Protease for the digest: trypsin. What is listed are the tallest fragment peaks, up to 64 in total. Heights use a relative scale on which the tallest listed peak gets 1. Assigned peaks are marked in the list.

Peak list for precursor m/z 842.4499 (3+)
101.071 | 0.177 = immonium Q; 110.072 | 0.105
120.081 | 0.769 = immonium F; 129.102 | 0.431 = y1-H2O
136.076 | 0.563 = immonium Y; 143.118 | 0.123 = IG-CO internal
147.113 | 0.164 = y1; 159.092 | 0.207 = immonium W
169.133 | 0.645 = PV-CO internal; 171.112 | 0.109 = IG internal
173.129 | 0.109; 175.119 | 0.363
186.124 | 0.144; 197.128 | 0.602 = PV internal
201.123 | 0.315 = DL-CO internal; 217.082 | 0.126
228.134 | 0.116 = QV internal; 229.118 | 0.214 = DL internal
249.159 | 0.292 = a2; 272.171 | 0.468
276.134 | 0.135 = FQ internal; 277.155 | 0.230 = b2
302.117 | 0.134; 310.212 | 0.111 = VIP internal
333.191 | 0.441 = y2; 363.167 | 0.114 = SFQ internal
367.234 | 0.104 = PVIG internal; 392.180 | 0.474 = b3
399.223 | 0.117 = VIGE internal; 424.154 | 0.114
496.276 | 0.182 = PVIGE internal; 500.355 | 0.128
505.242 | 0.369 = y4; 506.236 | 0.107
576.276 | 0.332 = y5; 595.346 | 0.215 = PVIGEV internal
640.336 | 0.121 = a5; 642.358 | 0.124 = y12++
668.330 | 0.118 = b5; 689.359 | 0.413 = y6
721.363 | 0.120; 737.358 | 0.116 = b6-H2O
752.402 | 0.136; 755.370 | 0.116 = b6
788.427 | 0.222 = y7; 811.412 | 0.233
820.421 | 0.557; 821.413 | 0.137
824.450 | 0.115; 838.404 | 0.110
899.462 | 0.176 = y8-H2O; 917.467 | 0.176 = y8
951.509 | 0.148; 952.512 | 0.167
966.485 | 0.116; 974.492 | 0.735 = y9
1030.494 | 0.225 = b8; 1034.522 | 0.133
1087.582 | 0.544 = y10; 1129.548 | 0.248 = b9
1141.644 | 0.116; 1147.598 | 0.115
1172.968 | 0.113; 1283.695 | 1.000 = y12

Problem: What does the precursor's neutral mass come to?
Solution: Applying (m/z − 1.00728) × 3 yields 2524.328 Da.

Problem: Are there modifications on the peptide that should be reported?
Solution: No reportable modification.

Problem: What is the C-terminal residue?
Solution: Lysine, i.e. K.

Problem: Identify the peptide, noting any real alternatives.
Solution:
#1 LYDLYSFQVIPVIGEVIAGDWK - 99%